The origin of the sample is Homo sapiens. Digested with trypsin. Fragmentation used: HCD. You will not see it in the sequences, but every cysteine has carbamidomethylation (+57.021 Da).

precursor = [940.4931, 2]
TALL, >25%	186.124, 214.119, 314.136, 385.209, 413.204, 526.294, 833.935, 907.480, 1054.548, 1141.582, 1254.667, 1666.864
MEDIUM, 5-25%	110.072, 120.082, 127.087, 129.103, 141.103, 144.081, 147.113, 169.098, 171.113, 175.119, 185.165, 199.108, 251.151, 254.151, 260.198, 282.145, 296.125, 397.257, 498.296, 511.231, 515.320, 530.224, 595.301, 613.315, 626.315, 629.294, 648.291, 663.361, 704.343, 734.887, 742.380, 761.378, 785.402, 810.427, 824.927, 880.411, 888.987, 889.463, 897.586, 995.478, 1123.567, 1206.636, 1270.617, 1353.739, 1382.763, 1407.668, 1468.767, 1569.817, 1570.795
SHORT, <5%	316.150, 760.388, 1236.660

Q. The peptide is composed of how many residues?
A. The peptide has 16 residues.

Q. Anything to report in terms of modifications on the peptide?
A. No reportable modification.

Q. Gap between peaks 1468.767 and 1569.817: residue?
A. A residue mass of 101.048, that of threonine (T), matches the observed gap of 101.050.

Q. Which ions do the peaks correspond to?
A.
  110.072 Imm-H
  120.082 Imm-F
  129.103 y1-H2O+
  147.113 y1+
  171.113 internal PT-CO
  186.124 a2+
  199.108 internal PT
  214.119 b2+
  251.151 internal HL
  260.198 y2+
  296.125 internal PTD-H2O
  314.136 internal PTD
  316.150 internal TDV
  397.257 y3+
  413.204 internal VPTD
  511.231 internal PFHE
  526.294 y4+
  626.315 b6+
  648.291 internal PFHEH
  663.361 y5+
  734.887 y12++
  761.378 internal PFHEHL
  785.402 y13++
  810.427 y6+
  824.927 y14-H2O++
  833.935 y14++
  889.463 y7-H2O+
  907.480 y7+
  1054.548 y8+
  1123.567 y9-H2O+
  1141.582 y9+
  1236.660 y10-H2O+
  1254.667 y10+
  1353.739 y11+
  1468.767 y12+
  1569.817 y13+
  1666.864 y14+

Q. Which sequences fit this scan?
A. NVPTDVLSFPFHEHLK
P(correct): 99%

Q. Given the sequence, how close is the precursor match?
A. With a calculated m/z of 940.4887, the error comes to +4.7 ppm.